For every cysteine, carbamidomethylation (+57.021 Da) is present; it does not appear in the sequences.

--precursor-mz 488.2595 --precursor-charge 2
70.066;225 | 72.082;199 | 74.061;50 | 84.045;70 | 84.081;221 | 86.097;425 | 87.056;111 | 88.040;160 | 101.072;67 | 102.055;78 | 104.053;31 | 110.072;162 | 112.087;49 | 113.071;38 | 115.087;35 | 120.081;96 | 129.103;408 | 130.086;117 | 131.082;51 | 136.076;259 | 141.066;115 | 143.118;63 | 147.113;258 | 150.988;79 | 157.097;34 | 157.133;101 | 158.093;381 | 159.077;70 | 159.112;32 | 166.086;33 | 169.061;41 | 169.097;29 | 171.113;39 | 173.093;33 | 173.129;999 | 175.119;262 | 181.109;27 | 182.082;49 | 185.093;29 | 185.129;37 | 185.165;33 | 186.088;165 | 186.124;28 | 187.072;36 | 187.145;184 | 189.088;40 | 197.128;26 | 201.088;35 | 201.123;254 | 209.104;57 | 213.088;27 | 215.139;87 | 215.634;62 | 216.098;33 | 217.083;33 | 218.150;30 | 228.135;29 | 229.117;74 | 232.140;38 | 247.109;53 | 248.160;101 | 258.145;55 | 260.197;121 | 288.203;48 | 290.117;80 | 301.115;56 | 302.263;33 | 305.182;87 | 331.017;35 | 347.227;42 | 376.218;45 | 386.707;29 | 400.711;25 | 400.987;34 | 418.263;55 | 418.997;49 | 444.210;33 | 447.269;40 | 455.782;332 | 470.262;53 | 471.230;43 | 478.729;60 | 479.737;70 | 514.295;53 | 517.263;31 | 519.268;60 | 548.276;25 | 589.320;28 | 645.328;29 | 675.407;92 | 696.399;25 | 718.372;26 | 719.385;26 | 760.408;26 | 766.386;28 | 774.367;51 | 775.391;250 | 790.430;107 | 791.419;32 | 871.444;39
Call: SLGENVASAK, 99%
Modifications: none | Molecular formula: C40H70N12O16 | Monoisotopic mass: 974.5033 Da | Intensity explained: 40% | Cleavages seen: 6 of 9 | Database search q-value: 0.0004 | Protein's organism: Ectocarpus siliculosus | Order taken from the database: S1-L2, E4-V6
Peaks accounted for: 72.08: imm(V), 84.05: imm(E-H2O), 84.08: imm(K-NH3), 86.10: imm(L/I), 87.06: imm(N), 102.06: imm(E), 129.10: y1-H2O, 130.09: y1-NH3, 147.11: y1, 173.13: a2, 201.12: b2, 218.15: y2, 258.15: b3, 301.12: int(GEN), 305.18: y3, 376.22: y4, 718.37: y7, 775.39: y8, 871.44: y9-NH3

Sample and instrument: Biological source: Ectocarpus siliculosus. Sample details: strain: Ec32; material: histones from isolated nuclei; extract: acid-extracted histones, SDS-PAGE gel band, protease digest. Digestion protease: trypsin. Instrument: Q Exactive HF-X, HCD.